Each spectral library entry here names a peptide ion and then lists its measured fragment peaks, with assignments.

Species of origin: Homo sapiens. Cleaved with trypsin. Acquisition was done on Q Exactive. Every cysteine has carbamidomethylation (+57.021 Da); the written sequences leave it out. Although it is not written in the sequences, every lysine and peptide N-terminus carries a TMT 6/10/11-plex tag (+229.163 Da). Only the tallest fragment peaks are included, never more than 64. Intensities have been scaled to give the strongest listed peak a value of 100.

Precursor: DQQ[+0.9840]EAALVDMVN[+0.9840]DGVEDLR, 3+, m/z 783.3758
- (115.0860,3)
- (116.0701,3)
- (156.1130,4)
- (157.0967,3) int GV
- (157.1078,2) y1-18
- (157.1334,4) int AL-28
- (158.0918,7) y1-17
- (171.0761,5)
- (175.1188,27) y1
- (185.1280,3) int AL
- (185.1647,6) int LV-28
- (201.1229,3)
- (203.1205,4)
- (213.1592,3) int LV
- (215.1026,4) int VD
- (219.0795,6) int DM-28
- (230.1699,8) intact tag
- (231.0607,3) int N[+0.9840]D
- (241.0811,3)
- (245.0762,4) int ED
- (247.0741,4) int DM
- (271.1761,8) y2-17
- (272.1234,2) int EAA
- (288.0821,6) int N[+0.9840]DG
- (288.2024,87) y2
- (301.6521,3)
- (328.1861,6) int LVD
- (341.1448,3)
- (345.1966,12) b1
- (357.1690,2)
- (359.1554,2)
- (366.1736,9)
- (376.2754,4)
- (386.2037,3) y3-17
- (387.1510,3) int QQ[+0.9840]E
- (401.1660,3) int Q[+0.9840]EAA
- (401.6920,14)
- (403.2289,8) y3
- (437.2107,5)
- (445.2607,3) a2
- (473.2552,12) b2
- (516.1946,3)
- (532.2721,3) y4
- (574.3012,6) a3
- (602.2974,29) b3
- (688.3610,36) y6
- (703.3434,9) a4
- (731.3395,63) b4
- (774.3805,10) a5
- (802.3762,78) b5
- (845.4174,12) a6
- (855.4019,2) b6-18
- (872.4127,3)
- (873.4131,100) b6
- (900.4058,2) y8-18
- (901.3933,6) y8-17
- (918.4135,25) y8
- (958.5012,3) a7
- (986.4970,24) b7
- (1017.4847,9) y9
- (1097.5878,4)
- (1148.5250,4) y10
- (1200.5892,11) b9
- (1263.5544,3) y11
Match probability: 95%

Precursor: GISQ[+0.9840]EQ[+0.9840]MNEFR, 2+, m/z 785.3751
- (110.0710,28)
- (112.0864,10) Imm-R-17
- (115.0861,8)
- (120.0805,67) Imm-F
- (136.0756,23)
- (141.1018,17)
- (155.0809,7)
- (158.0921,16) y1-17
- (159.1125,16)
- (169.0965,12)
- (173.1490,12)
- (175.1186,39) y1
- (186.1521,11)
- (187.0708,8)
- (190.0972,7)
- (210.0244,7)
- (230.1697,100) intact tag
- (241.0809,12)
- (244.0923,8)
- (259.0919,9)
- (265.1176,9)
- (287.1909,19) b1
- (298.1387,11)
- (305.1595,13) y2-17
- (322.1865,26) y2
- (323.1704,19)
- (330.0924,9)
- (341.1810,23)
- (345.1961,7)
- (351.1652,20)
- (359.2120,11)
- (369.1758,22)
- (372.2800,12) a2
- (376.2747,97)
- (400.2747,10) b2
- (440.2143,8)
- (473.3268,27)
- (475.3433,21)
- (488.2474,7)
- (489.3583,9)
- (551.2607,13)
- (560.3600,10)
- (569.2708,27)
- (576.3911,24)
- (594.3024,12)
- (616.3475,15) b4
- (666.2855,31)
- (688.3030,9)
- (696.3123,10) y5
- (705.4311,17)
- (717.3956,7) a5
- (745.3894,15) b5
- (825.3548,7) y6
- (834.4775,9)
- (838.3360,10)
- (846.4390,7) a6
- (874.4326,26) b6
- (904.4888,10)
- (916.4156,7)
- (998.5414,7)
- (1005.4790,7) b7
- (1113.5702,7)
- (1413.6215,8)
- (1414.6310,20)
Match probability: 98%